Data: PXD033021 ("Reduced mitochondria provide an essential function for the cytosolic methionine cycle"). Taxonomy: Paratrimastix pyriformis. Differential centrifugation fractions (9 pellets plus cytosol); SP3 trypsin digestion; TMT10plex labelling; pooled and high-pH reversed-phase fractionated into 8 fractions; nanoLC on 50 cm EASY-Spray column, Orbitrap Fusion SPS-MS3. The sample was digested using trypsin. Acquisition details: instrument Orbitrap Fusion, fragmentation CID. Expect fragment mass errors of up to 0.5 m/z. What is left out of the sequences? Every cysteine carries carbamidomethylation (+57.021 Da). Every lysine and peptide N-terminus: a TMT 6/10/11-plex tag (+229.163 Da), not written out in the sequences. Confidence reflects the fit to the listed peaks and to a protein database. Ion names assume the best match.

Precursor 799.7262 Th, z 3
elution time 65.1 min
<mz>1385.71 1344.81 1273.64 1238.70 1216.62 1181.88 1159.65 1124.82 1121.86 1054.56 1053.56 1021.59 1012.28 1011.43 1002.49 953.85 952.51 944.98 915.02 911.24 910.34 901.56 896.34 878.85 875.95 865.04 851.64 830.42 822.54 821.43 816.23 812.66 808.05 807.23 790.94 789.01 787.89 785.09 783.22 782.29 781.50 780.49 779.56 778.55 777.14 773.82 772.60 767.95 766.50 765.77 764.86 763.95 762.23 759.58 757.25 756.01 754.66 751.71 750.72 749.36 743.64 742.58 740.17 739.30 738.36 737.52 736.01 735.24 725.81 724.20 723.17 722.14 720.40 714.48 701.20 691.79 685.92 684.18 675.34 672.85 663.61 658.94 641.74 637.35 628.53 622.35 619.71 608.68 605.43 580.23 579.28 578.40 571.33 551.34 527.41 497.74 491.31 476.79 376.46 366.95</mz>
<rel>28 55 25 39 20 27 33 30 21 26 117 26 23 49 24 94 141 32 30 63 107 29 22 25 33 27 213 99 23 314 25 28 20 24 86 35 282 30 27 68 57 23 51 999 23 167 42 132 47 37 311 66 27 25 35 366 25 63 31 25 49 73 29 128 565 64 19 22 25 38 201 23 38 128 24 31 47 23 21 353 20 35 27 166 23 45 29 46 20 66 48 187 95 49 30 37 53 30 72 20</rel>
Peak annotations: y2+ (491.31), b3+ (551.34), b8-H2O++ (571.33), y3+ (578.40), y3+ M+1 (579.28), b4+ (622.35), b10++ (637.35), b11++ (672.85), b12-H2O++ (714.48), y4-H2O+ (720.40), b12++ (723.17), y4+ (738.36), y4+ M+1 (739.30), b13-H2O++ (764.86), b13++ (773.82), b14-H2O++ (821.43), b14++ (830.42), y5+ (851.64), b15++ (910.34), y6+ (952.51), b16++ (953.85), b17++ (1011.43), y7+ (1053.56), y7+ M+1 (1054.56), b8+ (1159.65), b9+ (1216.62), y10+ (1238.70), b10+ (1273.64), y11+ (1385.71)
Rank 1: HLAACETM[+15.9949]GGATTICSDK [0.99]
Matched intensity: 48%; Backbone bonds with an ion: 13 of 17; From protein: Ion-transporting P-type ATPase (PAPYR_761, A0ABQ8UUE7); Taxon: Paratrimastix pyriformis; Neutral mass: 2396.157 Da; Stretches of unproven order: H1-A3, C5-T7